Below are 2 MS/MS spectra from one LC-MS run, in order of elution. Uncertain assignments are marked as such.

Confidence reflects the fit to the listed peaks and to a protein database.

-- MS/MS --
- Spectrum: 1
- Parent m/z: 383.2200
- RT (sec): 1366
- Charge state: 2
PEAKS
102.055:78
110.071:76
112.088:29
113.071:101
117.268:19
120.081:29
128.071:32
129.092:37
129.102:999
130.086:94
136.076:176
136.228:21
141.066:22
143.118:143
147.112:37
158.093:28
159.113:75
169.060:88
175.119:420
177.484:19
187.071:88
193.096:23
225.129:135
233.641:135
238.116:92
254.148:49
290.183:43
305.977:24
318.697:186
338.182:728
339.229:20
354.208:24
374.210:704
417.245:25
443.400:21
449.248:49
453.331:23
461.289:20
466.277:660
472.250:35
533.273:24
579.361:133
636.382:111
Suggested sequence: none found
Observed mass: 764.425 Da

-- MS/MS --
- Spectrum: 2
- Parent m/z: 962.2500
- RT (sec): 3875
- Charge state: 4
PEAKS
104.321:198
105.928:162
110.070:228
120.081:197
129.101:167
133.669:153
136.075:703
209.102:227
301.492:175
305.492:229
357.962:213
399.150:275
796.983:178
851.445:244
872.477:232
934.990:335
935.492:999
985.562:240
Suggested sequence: none found
Observed mass: 3844.971 Da

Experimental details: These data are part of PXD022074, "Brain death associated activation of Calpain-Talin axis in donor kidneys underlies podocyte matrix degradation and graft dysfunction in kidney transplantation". Sample source (organism): Homo sapiens. Sample details: run type: fraction series; material: kidney cortex biopsy, pooled; fraction: gel slice 14. Proteins were proteolysed with trypsin. The experiment used Q Exactive HF as its mass spectrometer.